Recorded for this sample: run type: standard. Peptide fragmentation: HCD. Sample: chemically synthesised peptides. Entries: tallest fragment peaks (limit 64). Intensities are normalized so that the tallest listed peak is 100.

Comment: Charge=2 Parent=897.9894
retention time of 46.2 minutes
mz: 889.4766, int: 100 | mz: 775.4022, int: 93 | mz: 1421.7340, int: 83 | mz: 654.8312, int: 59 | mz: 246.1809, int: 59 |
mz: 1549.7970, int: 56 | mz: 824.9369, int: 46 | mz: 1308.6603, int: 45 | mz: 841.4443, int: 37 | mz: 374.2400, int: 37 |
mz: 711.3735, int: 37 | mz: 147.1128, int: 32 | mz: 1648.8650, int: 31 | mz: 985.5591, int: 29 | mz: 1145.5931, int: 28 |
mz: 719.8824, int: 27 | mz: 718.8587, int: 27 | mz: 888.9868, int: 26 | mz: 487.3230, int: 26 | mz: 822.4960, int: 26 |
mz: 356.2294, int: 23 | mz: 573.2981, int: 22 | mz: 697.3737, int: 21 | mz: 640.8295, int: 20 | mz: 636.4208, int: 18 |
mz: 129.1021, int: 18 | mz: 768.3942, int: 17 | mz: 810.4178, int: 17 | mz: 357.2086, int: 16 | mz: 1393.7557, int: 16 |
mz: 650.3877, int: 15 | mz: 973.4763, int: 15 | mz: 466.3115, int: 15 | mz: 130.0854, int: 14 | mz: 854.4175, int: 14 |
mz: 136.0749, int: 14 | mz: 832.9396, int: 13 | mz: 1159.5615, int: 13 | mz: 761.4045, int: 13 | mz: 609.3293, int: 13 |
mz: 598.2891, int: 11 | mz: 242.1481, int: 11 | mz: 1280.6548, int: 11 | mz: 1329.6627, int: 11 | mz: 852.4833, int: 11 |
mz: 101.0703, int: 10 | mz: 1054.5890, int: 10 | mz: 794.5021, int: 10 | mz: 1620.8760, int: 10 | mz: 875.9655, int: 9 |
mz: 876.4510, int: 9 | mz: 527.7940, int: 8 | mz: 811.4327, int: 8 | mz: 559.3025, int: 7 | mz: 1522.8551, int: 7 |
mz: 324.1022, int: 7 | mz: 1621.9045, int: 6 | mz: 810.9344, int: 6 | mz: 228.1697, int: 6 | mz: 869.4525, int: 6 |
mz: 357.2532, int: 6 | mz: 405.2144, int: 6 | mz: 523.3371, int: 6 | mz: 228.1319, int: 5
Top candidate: IPVRGLWYC(cam)YLQVK [near certain]
Mods: carbamidomethylation on C9 | Formula: C86H131N21O19S | Error: -0.5 ppm | Residues whose order the peaks leave open: P2-R4
Annotation:
mz: 889.4766, int: 100 [precursor-NH3^2+] | mz: 775.4022, int: 93 [b12^2+] | mz: 1421.7340, int: 83 [b11] | mz: 654.8312, int: 59 [b10^2+] | mz: 246.1809, int: 59 [y2] |
mz: 1549.7970, int: 56 [b12] | mz: 824.9369, int: 46 [b13^2+] | mz: 1308.6603, int: 45 [b10] | mz: 841.4443, int: 37 [y13^2+] | mz: 374.2400, int: 37 [y3] |
mz: 711.3735, int: 37 [b11^2+] | mz: 147.1128, int: 32 [y1] | mz: 1648.8650, int: 31 [b13] | mz: 985.5591, int: 29 [b8] | mz: 1145.5931, int: 28 [b9] |
mz: 719.8824, int: 27 [unknown] | mz: 718.8587, int: 27 [unknown] | mz: 888.9868, int: 26 [precursor-H2O^2+] | mz: 487.3230, int: 26 [y4] | mz: 822.4960, int: 26 [b7] |
mz: 356.2294, int: 23 [y3-H2O] | mz: 573.2981, int: 22 [b9^2+] | mz: 697.3737, int: 21 [unknown] | mz: 640.8295, int: 20 [unknown] | mz: 636.4208, int: 18 [b6] |
mz: 129.1021, int: 18 [y1-H2O] | mz: 768.3942, int: 17 [unknown] | mz: 810.4178, int: 17 [y6] | mz: 357.2086, int: 16 [y3-NH3] | mz: 1393.7557, int: 16 [unknown] |
mz: 650.3877, int: 15 [y5] | mz: 973.4763, int: 15 [y7] | mz: 466.3115, int: 15 [b4] | mz: 130.0854, int: 14 [y1-NH3] | mz: 854.4175, int: 14 [unknown] |
mz: 136.0749, int: 14 [imm Y] | mz: 832.9396, int: 13 [y13-NH3^2+] | mz: 1159.5615, int: 13 [y8] | mz: 761.4045, int: 13 [unknown] | mz: 609.3293, int: 13 [unknown] |
mz: 598.2891, int: 11 [unknown] | mz: 242.1481, int: 11 [internal LQ] | mz: 1280.6548, int: 11 [a10] | mz: 1329.6627, int: 11 [y10] | mz: 852.4833, int: 11 [unknown] |
mz: 101.0703, int: 10 [imm Q] | mz: 1054.5890, int: 10 [unknown] | mz: 794.5021, int: 10 [a7] | mz: 1620.8760, int: 10 [a13] | mz: 875.9655, int: 9 [unknown] |
mz: 876.4510, int: 9 [unknown] | mz: 527.7940, int: 8 [unknown] | mz: 811.4327, int: 8 [unknown] | mz: 559.3025, int: 7 [unknown] | mz: 1522.8551, int: 7 [unknown] |
mz: 324.1022, int: 7 [internal YC(cam)] | mz: 1621.9045, int: 6 [unknown] | mz: 810.9344, int: 6 [unknown] | mz: 228.1697, int: 6 [y2-H2O] | mz: 869.4525, int: 6 [unknown] |
mz: 357.2532, int: 6 [unknown] | mz: 405.2144, int: 6 [internal YLQ] | mz: 523.3371, int: 6 [b5] | mz: 228.1319, int: 5 [internal QV]